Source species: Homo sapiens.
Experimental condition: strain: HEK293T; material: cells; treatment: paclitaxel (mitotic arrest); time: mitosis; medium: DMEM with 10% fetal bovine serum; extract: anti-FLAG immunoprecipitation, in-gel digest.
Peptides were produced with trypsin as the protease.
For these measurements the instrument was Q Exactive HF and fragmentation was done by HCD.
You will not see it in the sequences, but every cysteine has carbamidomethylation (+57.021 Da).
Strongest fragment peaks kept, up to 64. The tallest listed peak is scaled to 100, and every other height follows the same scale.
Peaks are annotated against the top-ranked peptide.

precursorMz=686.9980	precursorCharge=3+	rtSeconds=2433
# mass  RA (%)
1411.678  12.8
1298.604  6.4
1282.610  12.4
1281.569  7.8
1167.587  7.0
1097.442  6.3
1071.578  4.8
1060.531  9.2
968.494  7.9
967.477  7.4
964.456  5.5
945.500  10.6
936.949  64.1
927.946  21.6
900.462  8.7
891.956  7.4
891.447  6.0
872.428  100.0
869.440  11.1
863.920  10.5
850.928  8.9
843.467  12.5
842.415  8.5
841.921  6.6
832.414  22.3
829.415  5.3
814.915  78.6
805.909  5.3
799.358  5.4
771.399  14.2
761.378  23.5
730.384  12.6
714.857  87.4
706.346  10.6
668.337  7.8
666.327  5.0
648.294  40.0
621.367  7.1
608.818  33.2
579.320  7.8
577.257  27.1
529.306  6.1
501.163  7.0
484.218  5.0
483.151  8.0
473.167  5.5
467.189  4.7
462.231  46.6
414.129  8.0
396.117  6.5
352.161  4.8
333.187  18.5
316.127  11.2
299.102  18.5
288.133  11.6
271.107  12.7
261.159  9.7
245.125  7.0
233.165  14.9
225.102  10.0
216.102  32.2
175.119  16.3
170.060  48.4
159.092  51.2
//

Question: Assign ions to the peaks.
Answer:
ion	m/z
y1	175.119
y3	333.187
y4	462.231
y5	577.257
y6	648.294
y7	761.378
y8	832.414
y9	945.500
y10	1060.531
y11++	608.818
y12++	666.327
y13++	714.857
y14++	771.399
y15++	814.915
y16++	872.428
y17++	936.949
b2	316.127
b11	1298.604
b12	1411.678
b12++	706.346
y2-NH3	245.125
y15-H2O++	805.909
y16-NH3++	863.920
y17-H2O++	927.946
b11-NH3	1281.569
a2	288.133
int. PDRD	484.218
int. PDRDLA	668.337
immonium W	159.092

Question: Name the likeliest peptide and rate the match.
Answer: WEDSLPDRDLALADEASR
Certainty: 0.99

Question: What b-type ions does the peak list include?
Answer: b2, b11 and b12.

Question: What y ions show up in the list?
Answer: y1, y3, y4, y5, y6, y7, y8, y9, y10, y11, y12, y13, y14, y15, y16 and y17.